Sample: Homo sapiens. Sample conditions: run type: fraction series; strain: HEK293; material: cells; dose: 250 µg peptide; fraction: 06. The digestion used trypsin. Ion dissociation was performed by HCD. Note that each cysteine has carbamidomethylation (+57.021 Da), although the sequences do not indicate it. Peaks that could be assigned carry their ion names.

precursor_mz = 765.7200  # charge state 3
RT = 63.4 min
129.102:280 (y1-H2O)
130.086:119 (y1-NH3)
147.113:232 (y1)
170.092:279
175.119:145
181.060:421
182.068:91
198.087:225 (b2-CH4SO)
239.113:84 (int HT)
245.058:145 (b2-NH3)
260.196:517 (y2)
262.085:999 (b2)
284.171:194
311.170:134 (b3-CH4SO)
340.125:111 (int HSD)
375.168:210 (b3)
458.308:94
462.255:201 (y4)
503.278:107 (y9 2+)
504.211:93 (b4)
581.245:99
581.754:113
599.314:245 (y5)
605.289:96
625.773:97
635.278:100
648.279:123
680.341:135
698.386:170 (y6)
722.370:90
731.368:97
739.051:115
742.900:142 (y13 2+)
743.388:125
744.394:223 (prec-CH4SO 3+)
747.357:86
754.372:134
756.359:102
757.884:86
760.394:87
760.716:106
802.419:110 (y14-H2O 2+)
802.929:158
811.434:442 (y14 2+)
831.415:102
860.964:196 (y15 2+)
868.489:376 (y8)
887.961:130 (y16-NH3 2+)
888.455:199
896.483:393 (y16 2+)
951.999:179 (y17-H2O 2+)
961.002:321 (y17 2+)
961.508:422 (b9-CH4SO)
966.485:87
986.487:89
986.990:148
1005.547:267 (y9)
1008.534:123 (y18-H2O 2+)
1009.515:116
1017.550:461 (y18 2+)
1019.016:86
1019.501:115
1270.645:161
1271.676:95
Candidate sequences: {"NM[+15.9949]LEAVHTIHQHGIVHSDLK": "firm"}
Elemental formula: C99H159N31O30S
Calculated monoisotopic mass: 2294.1590 Da
Share of listed intensity explained: 64%
Protein match: Dual specificity protein kinase TTK (TTK, P33981)
Position in protein: 630-649
Organism: Homo sapiens
Order not shown by the fragments: N1-M2, T8-Q11, G13-I14, S17-D18